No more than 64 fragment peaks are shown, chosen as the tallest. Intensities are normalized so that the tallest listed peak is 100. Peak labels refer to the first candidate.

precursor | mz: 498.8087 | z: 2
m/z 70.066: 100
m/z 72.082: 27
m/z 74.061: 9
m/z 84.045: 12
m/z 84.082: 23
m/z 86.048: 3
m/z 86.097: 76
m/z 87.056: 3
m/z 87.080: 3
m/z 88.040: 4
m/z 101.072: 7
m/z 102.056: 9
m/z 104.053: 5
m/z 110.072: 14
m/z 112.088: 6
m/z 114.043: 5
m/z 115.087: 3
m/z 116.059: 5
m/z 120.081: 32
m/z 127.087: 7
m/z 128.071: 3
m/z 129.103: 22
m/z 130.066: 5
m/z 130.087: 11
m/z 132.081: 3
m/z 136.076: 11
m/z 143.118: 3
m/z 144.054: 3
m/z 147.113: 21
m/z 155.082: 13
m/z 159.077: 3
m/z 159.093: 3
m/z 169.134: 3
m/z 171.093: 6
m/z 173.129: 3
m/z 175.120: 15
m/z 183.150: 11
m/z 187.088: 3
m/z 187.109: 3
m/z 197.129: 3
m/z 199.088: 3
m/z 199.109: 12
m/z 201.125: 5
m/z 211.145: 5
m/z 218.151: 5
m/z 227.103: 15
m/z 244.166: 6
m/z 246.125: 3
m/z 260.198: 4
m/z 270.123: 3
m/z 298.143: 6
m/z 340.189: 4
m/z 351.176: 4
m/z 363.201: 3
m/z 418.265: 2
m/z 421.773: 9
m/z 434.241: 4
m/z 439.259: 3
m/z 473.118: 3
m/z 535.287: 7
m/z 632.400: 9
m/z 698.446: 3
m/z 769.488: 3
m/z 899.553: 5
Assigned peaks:
- 147.113: y1
- 218.151: y2
- 418.265: y4
- 632.400: y6
- 421.773: y8++
- 899.553: y9
- 155.082: b2
- 129.103: y1-H2O
- 130.087: y1-NH3
- 201.125: y2-NH3
- 127.087: a2
- 183.150: PI-CO internal
- 211.145: PI internal
- 70.066: imm. P
- 72.082: imm. V
- 74.061: imm. T
- 84.082: imm. K-NH3
- 86.097: imm. L/I
Assignment: PGPITLTVAK
Posterior probability: 99%
PTMs: none; Elemental formula: C46H81N11O13; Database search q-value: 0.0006; Protein: Segment polarity protein dishevelled homolog DVL-3 (DVL3, Q92997); Position in protein: 326-335; Observed mass: 995.603 Da; Residues whose order the peaks leave open: P3-I4, T5-L6, T7-V8

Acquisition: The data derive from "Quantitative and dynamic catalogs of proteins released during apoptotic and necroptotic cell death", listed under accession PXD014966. The sample comes from Homo sapiens. Sample conditions: time: 7 h; method: label-free. Peptides were produced with trypsin as the protease. Fragmentation used: HCD.